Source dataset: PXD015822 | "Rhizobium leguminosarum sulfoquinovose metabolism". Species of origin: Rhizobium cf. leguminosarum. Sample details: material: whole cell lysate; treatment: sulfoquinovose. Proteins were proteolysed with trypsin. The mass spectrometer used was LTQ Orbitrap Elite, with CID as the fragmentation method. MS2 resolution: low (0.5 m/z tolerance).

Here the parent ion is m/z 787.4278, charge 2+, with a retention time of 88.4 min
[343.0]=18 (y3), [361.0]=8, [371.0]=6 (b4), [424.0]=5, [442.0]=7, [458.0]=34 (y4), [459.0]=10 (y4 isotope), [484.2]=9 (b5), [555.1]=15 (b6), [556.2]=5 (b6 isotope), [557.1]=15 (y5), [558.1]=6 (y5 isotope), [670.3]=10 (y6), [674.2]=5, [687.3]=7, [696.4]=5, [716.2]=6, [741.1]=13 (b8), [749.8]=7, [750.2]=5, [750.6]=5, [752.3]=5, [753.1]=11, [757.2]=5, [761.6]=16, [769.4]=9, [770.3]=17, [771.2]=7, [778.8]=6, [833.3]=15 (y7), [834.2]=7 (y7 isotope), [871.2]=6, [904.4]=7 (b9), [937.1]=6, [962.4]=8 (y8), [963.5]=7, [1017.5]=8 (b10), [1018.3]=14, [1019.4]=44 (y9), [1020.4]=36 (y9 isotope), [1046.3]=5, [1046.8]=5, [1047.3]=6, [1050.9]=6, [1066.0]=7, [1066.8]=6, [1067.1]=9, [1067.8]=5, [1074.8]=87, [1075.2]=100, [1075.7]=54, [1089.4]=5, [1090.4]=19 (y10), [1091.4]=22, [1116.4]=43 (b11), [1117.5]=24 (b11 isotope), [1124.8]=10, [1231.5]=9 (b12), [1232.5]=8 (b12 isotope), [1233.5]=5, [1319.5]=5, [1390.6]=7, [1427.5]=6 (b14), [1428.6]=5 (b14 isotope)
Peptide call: AIADLAGEYLVDPVK
How sure: 0.99
PTMs: none
Molecular formula: C72H116N16O23
Calculated monoisotopic mass: 1572.8399 Da
Explained intensity: 43%
Precursor neutral mass: 1572.841 Da